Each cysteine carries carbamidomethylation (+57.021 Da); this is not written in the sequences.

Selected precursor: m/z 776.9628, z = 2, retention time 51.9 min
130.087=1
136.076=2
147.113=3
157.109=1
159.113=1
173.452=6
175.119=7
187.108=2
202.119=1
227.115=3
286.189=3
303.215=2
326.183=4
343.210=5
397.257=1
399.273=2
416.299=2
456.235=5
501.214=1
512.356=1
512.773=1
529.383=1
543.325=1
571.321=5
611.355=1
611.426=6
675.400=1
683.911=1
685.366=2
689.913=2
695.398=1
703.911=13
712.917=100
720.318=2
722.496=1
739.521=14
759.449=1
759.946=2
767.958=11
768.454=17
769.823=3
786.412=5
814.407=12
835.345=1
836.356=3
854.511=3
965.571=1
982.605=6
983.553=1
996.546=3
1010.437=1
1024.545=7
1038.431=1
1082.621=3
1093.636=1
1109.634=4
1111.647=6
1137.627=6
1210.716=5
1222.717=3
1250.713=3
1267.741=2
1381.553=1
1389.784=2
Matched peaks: y1 +K = 147.113; y2 +R = 303.215; y3 +I = 416.299; y4 +I = 529.383; y6 +PI = 739.521; y8 +NE = 982.605; y9 +E = 1111.647; y10 +V = 1210.716; y11++ +R = 683.911; b2 +VS = 187.108; b3 +R = 343.210; b5 +VE = 571.321; b6 +N = 685.366; b7 +E = 814.407; b8++ +P = 456.235; b9 +I = 1024.545; b9++ = 512.773; b10 +I = 1137.627; b11 +I = 1250.713; b12++ +R = 703.911; y1-NH3 = 130.087; y2-NH3 = 286.189; y3-NH3 = 399.273; y4-NH3 = 512.356; y6-NH3 = 722.496; y8-NH3 = 965.571; y9-H2O = 1093.636; y11-NH3++ = 675.400; b3-NH3 = 326.183; b12-NH3 = 1389.784; b12-NH3++ = 695.398; a2 = 159.113; a5 = 543.325; a7 = 786.412; a9 = 996.546; a10 = 1109.634; a11 = 1222.717; p-H2O++ = 767.958; p-NH3++ = 768.454
Match: VSRVENEPIIIRK (high)
Modified residues: none
Formula: C68H121N21O20
Mass error: +0.9 ppm
Intensity explained: 51%
Bond coverage: 11 of 12
From protein: phosphoenolpyruvate--glycerone phosphotransferase (dhaK, D5RCT7)
Order not shown by the fragments: V1-S2

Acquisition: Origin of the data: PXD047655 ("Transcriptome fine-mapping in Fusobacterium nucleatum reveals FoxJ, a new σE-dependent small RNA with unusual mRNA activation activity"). The sample was prepared from Fusobacterium nucleatum subsp. nucleatum ATCC 23726. Experimental condition: strain: ATCC 23726; material: cells; genome: NZ_CP028109.1. Protease for the digest: trypsin. Instrument and fragmentation method: Orbitrap Fusion, HCD.